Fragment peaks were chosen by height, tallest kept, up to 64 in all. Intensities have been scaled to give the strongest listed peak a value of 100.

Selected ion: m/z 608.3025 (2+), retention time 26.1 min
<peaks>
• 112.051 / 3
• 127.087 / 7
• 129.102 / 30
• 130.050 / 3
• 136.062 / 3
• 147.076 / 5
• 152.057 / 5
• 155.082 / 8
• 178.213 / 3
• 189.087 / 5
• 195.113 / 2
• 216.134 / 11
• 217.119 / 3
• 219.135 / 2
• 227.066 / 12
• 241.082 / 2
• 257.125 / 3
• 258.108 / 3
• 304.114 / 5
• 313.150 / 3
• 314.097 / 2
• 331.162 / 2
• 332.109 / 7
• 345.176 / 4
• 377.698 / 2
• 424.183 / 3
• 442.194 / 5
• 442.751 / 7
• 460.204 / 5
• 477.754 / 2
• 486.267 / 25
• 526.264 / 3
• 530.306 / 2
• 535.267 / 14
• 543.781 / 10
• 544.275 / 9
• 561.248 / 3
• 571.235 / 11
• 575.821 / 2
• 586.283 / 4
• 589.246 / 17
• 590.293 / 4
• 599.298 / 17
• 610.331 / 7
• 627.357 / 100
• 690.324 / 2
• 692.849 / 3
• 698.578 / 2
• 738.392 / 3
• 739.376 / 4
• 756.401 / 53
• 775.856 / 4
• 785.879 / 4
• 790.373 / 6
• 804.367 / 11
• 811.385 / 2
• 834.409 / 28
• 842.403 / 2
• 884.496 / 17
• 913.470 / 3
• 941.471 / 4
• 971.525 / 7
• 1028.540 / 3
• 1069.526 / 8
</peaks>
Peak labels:
- y(1), 147.08
- y(4), 530.31
- y(5), 627.36
- y(6), 756.40
- y(7), 884.50
- y(7)++, 442.75
- y(8), 971.53
- y(8)++, 486.27
- y(9)++, 543.78
- b(1), 130.05
- b(3), 332.11
- b(4), 460.20
- b(5), 589.25
- b(7), 842.40
- b(8), 941.47
- b(9), 1069.53
- b(9)++, 535.27
- y(2)-H2O, 257.13
- y(2)-NH3, 258.11
- y(5)-NH3, 610.33
- y(6)-H2O, 738.39
- y(6)-NH3, 739.38
- y(8)-NH3++, 477.75
- b(2)-H2O, 227.07
- b(3)-H2O, 314.10
- b(4)-H2O, 442.19
- b(5)-H2O, 571.24
- b(9)-H2O++, 526.26
- a(3), 304.11
- a(5), 561.25
- a(8), 913.47
- prec-H2O++, 599.30
- SK internal, 216.13
- DSK-H2O internal, 313.15
- DSK internal, 331.16
- SKE internal, 345.18
Rank 1: (ac)-SDSKEPRVQQ
Confidence: very strong
Elemental formula: C49H82N16O20
Precursor error: +1.1 ppm
Explained intensity: 71%
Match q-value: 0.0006
Protein: C-type lectin domain family 4 member M (CLEC4M, Q9H2X3)
Location: 2-11
Taxon: Homo sapiens
Observed mass: 1214.590 Da
Order not shown by the fragments: none

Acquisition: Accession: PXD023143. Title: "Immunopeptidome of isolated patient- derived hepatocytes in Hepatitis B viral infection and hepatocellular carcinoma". The biological material was derived from Homo sapiens. Experimental condition: extract: HLA-I bound peptides (immunoprecipitation). The experiment did not involve protease digestion of the sample. Measured on Orbitrap Fusion Lumos (HCD).